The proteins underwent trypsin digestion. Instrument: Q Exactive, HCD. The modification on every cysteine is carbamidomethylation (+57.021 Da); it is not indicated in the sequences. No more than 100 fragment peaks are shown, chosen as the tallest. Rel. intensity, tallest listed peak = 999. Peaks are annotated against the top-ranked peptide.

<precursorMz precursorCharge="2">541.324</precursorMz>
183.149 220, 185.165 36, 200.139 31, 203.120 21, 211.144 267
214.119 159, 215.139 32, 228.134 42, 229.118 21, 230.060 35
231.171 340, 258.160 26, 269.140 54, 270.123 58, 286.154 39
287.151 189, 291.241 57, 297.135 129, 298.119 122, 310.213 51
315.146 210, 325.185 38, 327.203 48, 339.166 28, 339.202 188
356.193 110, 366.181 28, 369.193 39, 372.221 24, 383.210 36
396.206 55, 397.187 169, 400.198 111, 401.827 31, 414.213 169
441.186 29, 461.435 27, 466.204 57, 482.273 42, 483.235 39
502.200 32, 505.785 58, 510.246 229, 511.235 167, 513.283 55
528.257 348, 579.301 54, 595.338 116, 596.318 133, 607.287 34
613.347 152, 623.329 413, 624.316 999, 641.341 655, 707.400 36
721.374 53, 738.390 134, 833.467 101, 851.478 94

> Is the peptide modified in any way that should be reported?
None to report.

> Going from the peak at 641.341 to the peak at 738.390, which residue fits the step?
Observed difference: 97.049. Matching residue: proline (P). Residue mass: 97.053.

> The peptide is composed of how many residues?
Its length is 9 residues.

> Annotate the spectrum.
231.171: y2 +VL, 315.146: b2 +QW, 414.213: b3 +V, 528.257: b4 +N, 641.341: b5 +L, 738.390: b6 +P, 851.478: b7 +L, 297.135: b2-H2O, 298.119: b2-NH3, 396.206: b3-H2O, 397.187: b3-NH3, 510.246: b4-H2O, 511.235: b4-NH3, 623.329: b5-H2O, 624.316: b5-NH3, 721.374: b6-NH3, 833.467: b7-H2O, 287.151: a2, 613.347: a5, 183.149: int. LP-CO, 200.139: int. NL-CO, 211.144: int. LP, 214.119: int. VN, 228.134: int. NL, 258.160: int. WV-CO, 286.154: int. WV, 310.213: int. PLV, 325.185: int. NLP, 327.203: int. VNL, 400.198: int. WVN, 513.283: int. WVNL

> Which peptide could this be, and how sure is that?
QWVNLPLVL
P(correct): 99%

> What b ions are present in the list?
b2, b3, b4, b5, b6 and b7.